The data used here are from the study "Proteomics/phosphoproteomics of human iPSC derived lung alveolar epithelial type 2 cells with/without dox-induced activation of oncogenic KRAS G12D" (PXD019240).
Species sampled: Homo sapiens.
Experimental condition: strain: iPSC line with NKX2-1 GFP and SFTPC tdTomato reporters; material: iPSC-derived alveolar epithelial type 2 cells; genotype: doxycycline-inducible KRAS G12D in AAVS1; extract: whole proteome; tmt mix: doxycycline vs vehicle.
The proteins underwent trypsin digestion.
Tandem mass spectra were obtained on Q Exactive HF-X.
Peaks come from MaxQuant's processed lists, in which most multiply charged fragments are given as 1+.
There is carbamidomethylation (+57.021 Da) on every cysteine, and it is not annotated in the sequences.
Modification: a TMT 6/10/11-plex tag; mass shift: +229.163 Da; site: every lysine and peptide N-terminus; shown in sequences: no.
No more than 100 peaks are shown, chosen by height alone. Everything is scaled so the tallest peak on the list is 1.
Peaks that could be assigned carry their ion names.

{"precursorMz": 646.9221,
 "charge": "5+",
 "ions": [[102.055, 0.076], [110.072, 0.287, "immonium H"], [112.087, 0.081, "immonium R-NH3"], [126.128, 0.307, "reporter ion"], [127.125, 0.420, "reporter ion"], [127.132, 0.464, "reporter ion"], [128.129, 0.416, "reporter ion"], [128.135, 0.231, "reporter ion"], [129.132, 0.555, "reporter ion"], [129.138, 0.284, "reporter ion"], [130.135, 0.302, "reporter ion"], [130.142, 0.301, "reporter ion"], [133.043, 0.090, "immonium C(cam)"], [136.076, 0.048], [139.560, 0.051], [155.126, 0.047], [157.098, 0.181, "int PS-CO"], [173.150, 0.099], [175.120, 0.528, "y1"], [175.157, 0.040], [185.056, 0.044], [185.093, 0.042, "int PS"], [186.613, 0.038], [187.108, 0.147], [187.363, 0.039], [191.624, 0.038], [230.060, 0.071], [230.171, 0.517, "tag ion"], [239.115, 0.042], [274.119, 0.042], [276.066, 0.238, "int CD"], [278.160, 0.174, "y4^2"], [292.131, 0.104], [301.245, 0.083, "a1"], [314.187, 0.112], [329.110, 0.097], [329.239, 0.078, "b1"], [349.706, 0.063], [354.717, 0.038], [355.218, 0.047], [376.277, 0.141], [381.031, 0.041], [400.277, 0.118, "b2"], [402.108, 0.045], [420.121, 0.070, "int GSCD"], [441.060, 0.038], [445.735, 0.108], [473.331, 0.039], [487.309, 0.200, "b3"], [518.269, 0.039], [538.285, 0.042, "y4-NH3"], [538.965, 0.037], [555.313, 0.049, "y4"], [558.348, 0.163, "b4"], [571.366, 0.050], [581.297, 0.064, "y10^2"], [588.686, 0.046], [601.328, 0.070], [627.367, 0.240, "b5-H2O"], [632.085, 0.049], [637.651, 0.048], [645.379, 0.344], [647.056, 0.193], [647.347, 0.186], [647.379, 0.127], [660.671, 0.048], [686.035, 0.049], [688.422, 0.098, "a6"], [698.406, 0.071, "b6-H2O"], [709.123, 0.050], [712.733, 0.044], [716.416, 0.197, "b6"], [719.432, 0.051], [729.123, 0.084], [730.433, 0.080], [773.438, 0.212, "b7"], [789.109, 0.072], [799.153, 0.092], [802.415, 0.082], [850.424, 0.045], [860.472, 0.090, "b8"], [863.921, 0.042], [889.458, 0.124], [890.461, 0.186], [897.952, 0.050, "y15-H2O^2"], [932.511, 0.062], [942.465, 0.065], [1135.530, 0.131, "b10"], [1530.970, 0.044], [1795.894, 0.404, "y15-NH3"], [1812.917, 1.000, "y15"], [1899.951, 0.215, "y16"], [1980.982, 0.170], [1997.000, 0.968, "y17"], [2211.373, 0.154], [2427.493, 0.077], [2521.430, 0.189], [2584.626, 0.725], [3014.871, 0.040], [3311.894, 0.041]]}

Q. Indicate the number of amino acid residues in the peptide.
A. It contains 28 residues.

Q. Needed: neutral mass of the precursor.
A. 3229.574 Da, calculated as (m/z − 1.00728) × 5.

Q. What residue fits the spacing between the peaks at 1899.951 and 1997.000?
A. Difference 97.049, in line with proline (P) (residue mass 97.053).

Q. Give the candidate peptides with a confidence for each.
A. {"VASASAGSCDVPSPFNHRPGSHLDSHRR": "confident, 99%"}